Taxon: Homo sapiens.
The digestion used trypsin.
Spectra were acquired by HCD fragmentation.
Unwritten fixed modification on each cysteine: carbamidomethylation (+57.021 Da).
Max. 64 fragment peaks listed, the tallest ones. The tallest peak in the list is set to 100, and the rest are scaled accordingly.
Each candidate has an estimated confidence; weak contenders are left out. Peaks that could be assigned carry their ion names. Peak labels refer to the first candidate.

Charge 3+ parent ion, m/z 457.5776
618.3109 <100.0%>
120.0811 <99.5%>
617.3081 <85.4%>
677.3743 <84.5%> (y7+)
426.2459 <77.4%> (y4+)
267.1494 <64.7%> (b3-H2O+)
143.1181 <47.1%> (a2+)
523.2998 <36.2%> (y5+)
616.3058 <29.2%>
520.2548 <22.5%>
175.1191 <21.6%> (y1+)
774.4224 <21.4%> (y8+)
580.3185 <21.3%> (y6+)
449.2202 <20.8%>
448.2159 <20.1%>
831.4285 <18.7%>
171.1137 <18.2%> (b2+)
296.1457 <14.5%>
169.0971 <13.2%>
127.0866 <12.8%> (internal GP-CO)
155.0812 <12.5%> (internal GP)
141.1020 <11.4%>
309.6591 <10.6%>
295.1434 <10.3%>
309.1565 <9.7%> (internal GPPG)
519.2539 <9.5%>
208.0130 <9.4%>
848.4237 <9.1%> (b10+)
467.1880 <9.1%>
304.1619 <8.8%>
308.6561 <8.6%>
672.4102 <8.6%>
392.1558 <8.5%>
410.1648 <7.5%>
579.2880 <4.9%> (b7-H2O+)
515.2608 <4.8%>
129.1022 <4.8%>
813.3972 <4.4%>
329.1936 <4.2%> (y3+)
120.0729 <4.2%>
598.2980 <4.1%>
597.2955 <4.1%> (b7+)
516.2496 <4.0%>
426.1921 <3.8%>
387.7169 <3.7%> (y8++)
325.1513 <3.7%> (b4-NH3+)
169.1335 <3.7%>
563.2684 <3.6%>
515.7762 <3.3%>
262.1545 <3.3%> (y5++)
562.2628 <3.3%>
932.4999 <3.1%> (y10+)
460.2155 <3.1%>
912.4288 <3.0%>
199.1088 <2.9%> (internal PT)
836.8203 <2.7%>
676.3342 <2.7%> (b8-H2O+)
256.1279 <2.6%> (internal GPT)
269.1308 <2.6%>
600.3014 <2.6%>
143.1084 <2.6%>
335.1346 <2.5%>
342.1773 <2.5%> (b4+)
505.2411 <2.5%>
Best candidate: GLNGPTGPPGPPGPR
Estimated probability: 99%
Could also be: -
PTMs: none
Monoisotopic mass: 1369.7102 Da
Error: +0.5 ppm
Explained intensity: 45%
Taxon: Homo sapiens